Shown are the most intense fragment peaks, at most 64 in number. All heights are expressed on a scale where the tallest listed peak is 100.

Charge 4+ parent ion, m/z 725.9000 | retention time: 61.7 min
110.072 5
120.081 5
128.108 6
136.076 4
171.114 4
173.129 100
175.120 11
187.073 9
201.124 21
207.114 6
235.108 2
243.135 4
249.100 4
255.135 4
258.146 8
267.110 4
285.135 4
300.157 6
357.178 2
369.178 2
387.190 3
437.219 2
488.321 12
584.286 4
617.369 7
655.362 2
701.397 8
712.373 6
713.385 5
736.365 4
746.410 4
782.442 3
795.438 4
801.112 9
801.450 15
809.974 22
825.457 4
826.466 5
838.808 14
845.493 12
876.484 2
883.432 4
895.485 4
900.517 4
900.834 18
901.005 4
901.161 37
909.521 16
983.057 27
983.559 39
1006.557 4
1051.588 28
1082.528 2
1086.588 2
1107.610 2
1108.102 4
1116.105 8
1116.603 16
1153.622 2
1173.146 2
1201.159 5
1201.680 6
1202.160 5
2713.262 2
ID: SLGELGLEHFQAPLVRFFLEETLVR
Confidence: 99%
Monoisotopic mass: 2899.5596 Da
Error: +3.9 ppm
Cleavages seen: 16 of 24
From protein: Opioid growth factor receptor (OGFR, Q9NZT2)
Precursor neutral mass: 2899.571 Da
Labelled peaks:
imm(H)	110.072
imm(F)	120.081
int LG	171.114
a2	173.129
y1	175.120
int GE	187.073
b2	201.124
int EL	243.135
int EH-H2O	249.100
b3	258.146
int EH	267.110
int HF	285.135
int LGE	300.157
int GELG	357.178
b4-H2O	369.178
b4	387.190
int GLEH	437.219
y4	488.321
y5	617.369
y17³⁺	701.397
y6	746.410
y20³⁺	801.112
y20³⁺ iso1	801.450
y13²⁺	809.974
y21³⁺	838.808
y14²⁺	845.493
y15-H2O²⁺	900.517
y23³⁺	900.834
y15-NH3²⁺	901.005
y23³⁺ iso1	901.161
y15²⁺	909.521
y16²⁺	983.057
y16²⁺ iso1	983.559
y8	1006.557
y17²⁺	1051.588
y18²⁺	1116.105
y18²⁺ iso1	1116.603
y9	1153.622
y20²⁺	1201.159

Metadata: Organism(s): Homo sapiens. Enzyme used for proteolysis: trypsin. For these spectra the fragmentation method was HCD.